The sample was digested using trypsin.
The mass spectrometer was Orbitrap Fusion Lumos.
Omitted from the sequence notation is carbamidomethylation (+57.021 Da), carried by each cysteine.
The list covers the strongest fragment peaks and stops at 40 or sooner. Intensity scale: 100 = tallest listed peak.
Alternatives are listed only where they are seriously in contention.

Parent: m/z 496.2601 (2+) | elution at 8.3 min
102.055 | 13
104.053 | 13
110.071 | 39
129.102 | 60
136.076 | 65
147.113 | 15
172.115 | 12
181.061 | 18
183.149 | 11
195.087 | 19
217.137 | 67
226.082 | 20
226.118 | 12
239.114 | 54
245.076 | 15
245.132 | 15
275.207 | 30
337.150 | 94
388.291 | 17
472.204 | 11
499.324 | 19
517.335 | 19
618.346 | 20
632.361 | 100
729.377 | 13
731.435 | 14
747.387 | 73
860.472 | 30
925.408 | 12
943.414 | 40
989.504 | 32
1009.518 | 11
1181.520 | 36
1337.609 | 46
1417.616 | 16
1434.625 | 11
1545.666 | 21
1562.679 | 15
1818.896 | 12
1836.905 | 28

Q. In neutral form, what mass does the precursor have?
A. (m/z − 1.00728) × 2 = 990.506 Da.

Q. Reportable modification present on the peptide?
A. The answer is no.

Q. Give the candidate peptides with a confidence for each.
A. MLEGDLVSK - high

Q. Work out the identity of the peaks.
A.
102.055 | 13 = immonium E
104.053 | 13 = immonium M
110.071 | 39 = ?
129.102 | 60 = y_1-18
136.076 | 65 = ?
147.113 | 15 = y_1
172.115 | 12 = ?
181.061 | 18 = ?
183.149 | 11 = ?
195.087 | 19 = ?
217.137 | 67 = a_2
226.082 | 20 = ?
226.118 | 12 = ?
239.114 | 54 = ?
245.076 | 15 = ?
245.132 | 15 = b_2
275.207 | 30 = ?
337.150 | 94 = ?
388.291 | 17 = ?
472.204 | 11 = ?
499.324 | 19 = ?
517.335 | 19 = ?
618.346 | 20 = y_6
632.361 | 100 = ?
729.377 | 13 = y_7-18
731.435 | 14 = ?
747.387 | 73 = y_7
860.472 | 30 = y_8
925.408 | 12 = ?
943.414 | 40 = ?
989.504 | 32 = ?
1009.518 | 11 = ?
1181.520 | 36 = ?
1337.609 | 46 = ?
1417.616 | 16 = ?
1434.625 | 11 = ?
1545.666 | 21 = ?
1562.679 | 15 = ?
1818.896 | 12 = ?
1836.905 | 28 = ?

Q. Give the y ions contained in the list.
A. y1, y6, y7 and y8.